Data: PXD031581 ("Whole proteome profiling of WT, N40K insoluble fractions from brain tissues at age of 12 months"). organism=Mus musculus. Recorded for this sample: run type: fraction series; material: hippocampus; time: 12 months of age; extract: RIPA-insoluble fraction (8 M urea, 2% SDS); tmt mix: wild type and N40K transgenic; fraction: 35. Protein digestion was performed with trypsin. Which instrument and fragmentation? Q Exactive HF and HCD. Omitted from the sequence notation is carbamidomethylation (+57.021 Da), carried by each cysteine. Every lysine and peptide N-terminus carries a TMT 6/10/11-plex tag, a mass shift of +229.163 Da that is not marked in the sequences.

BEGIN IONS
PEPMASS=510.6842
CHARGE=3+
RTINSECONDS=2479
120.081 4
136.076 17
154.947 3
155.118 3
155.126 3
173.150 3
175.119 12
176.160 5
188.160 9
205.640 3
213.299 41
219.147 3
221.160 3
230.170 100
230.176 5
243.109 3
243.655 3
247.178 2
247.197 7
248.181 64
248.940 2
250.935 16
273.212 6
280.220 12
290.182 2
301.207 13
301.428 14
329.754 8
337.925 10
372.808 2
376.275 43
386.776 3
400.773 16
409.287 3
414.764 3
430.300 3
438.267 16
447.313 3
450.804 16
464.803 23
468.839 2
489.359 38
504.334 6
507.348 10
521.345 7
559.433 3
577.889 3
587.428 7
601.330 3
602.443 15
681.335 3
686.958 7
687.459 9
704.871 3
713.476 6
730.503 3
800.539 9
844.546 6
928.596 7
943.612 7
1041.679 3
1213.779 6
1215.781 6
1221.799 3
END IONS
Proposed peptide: KVNQILK (75%); alternatively KVNQLLK (25%)
The sequence fits with Ile and with Leu.
Peaks accounted for (top candidate):
ion	m/z
whole tag	230.170
y1	376.275
b3^2	400.773
b4^2	464.803
y2	489.359
b5^2	521.345
a1	559.433
b6^2	577.889
b1	587.428
y3	602.443
y4-17	713.476
y4	730.503
b3	800.539
y5	844.546
b4	928.596
y6	943.612
b5	1041.679